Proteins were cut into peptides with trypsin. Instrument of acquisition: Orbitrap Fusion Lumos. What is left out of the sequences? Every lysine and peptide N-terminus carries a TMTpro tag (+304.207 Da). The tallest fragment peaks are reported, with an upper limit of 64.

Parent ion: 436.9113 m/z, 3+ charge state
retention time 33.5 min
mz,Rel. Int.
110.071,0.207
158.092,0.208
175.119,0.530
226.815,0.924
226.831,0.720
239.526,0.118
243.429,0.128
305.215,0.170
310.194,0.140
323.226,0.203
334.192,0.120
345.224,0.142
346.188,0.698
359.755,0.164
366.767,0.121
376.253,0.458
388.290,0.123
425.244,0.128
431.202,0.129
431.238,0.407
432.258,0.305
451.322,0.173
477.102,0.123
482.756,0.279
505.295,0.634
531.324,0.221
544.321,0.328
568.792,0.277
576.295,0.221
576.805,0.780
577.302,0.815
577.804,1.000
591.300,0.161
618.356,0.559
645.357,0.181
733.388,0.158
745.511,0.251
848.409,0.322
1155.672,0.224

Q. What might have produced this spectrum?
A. RDDSVSLGR
Confidence in the match: 0.99

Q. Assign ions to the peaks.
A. {"158.092": "y1-NH3", "175.119": "y1", "305.215": "intact tag", "345.224": "y3", "346.188": "b3++", "431.238": "p-NH3+++", "432.258": "y4", "482.756": "b6++", "531.324": "y5", "618.356": "y6", "733.388": "y7", "848.409": "y8"}

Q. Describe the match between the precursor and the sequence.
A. The error is +0.2 ppm, given a calculated m/z of 436.9112.